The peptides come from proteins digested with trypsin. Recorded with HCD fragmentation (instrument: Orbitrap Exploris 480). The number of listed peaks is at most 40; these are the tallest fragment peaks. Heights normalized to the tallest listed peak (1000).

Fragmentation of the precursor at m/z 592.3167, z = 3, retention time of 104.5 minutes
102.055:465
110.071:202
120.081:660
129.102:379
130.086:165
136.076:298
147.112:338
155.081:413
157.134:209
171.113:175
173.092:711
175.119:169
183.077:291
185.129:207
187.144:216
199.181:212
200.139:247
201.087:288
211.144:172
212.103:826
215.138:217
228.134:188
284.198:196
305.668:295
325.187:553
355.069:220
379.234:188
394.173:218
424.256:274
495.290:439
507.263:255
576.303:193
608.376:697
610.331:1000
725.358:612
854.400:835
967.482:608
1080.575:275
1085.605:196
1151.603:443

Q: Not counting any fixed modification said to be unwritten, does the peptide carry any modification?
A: None.

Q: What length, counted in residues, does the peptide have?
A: Peptide length = 16 residues.

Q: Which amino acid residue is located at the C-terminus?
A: Lysine, written K.

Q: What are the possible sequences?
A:
- EAPNLVALLEDPTHQK | 99%

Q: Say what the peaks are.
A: [(102.055, "a1"), (110.071, "imm. H"), (129.102, "y1-H2O"), (130.086, "y1-NH3"), (147.112, "y1"), (157.134, "internal AL-CO"), (171.113, "internal VA"), (173.092, "a2"), (183.077, "b2-H2O"), (185.129, "internal AL"), (200.139, "internal NL-CO"), (201.087, "b2"), (212.103, "internal PN"), (228.134, "internal NL"), (284.198, "internal LVA"), (305.668, "y5(2+)"), (325.187, "internal PNL"), (394.173, "b4-H2O"), (424.256, "internal PNLV"), (495.290, "internal PNLVA"), (576.303, "y10(2+)"), (608.376, "internal PNLVAL"), (610.331, "y5"), (725.358, "y6"), (854.400, "y7"), (967.482, "y8"), (1080.575, "y9"), (1151.603, "y10")]

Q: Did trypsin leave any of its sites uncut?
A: No missed cleavages.

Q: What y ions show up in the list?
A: y1, y5, y6, y7, y8, y9 and y10.